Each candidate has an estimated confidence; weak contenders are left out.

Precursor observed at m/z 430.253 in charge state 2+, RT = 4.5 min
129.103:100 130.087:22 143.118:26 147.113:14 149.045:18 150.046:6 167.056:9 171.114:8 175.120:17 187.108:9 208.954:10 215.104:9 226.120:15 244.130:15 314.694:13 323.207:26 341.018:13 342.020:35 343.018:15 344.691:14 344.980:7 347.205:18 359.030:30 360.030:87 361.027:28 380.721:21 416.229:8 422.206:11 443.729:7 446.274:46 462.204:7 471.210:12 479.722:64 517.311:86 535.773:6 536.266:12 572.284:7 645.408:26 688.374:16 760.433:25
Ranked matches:
1. VDKAVTAR, probability 99%
Elemental formula: C36H66N12O12; Calculated mass: 858.4923 Da; Share of listed intensity explained: 32%; Bond coverage: 6 of 7; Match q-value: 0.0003; Residues the ladder does not order: T6-A7
Peak annotations:
y1: 175.120
a2: 187.108
b2: 215.104
y6-NH3 2+: 314.694
y6 2+: 323.207
y3: 347.205
y7 2+: 380.721
y4: 446.274
y5: 517.311
y6: 645.408
y7: 760.433

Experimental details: Proteolytic enzyme: trypsin. The measurements were made on Orbitrap Exploris 480.